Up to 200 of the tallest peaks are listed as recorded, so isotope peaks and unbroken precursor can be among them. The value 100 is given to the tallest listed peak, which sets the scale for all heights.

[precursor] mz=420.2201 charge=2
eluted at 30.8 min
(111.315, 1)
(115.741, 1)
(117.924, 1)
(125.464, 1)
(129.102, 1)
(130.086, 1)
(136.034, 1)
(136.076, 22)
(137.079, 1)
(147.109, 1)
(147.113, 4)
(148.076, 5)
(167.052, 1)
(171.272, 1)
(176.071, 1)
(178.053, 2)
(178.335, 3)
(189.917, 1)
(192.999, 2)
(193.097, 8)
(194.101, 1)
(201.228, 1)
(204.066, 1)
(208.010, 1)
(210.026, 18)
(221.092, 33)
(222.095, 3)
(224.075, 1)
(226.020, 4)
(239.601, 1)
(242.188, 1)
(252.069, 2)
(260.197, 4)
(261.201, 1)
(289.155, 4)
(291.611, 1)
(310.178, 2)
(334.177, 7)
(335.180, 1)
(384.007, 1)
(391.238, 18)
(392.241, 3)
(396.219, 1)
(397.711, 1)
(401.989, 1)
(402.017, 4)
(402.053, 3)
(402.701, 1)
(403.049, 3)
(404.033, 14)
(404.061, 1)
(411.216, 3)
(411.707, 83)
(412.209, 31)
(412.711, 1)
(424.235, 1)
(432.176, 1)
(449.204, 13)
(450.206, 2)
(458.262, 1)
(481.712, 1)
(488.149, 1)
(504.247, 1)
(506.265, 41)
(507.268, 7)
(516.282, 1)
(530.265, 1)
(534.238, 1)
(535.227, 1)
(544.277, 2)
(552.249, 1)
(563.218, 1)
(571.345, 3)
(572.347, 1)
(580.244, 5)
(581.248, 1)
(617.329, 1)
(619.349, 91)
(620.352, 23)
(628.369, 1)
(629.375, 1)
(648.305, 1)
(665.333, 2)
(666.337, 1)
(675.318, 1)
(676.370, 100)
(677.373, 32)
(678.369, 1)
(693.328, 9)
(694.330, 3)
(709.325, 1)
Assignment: YGLDMLK (prob. 0.99)
PTMs: none | Chemical formula: C38H62N8O11S | Calculated mass: 838.4259 Da | Mass error: -0.3 ppm | Explained intensity: 85% | From protein: Probable manganese-dependent inorganic pyrophosphatase (ppaC, P65752) | Residues: 180-186 | Taxon: Staphylococcus aureus | Precursor neutral mass: 838.426 Da | Residues whose order the peaks leave open: none
Interpreted peaks:
129.102 → y1-H2O
130.086 → y1-NH3
136.076 → imm Y
137.079 → imm Y iso1
147.113 → y1
193.097 → a2
194.101 → a2 iso1
221.092 → b2
222.095 → b2 iso1
242.188 → y2-H2O
260.197 → y2
261.201 → y2 iso1
310.178 → y5^2
334.177 → b3
335.180 → b3 iso1
391.238 → y3
392.241 → y3 iso1
411.216 → p-H2O^2
411.707 → p-NH3^2
412.209 → p-NH3^2 iso1
412.711 → p-NH3^2 iso2
449.204 → b4
450.206 → b4 iso1
506.265 → y4
507.268 → y4 iso1
552.249 → a5
580.244 → b5
581.248 → b5 iso1
619.349 → y5
620.352 → y5 iso1
665.333 → a6
666.337 → a6 iso1
675.318 → b6-H2O
676.370 → y6
677.373 → y6 iso1
693.328 → b6
694.330 → b6 iso1

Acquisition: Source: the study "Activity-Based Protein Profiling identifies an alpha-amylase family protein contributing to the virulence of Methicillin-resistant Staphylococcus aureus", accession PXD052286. The sample derives from Staphylococcus aureus. Sample conditions: strain: USA300 JE2; material: cells; medium: tryptic soy agar with 100 mM MgCl2; time: 24 h growth; extract: streptavidin enrichment of probe-labelled proteins. Proteolytic enzyme: trypsin. The instrument in this experiment was LTQ Orbitrap; ions were fragmented by CID.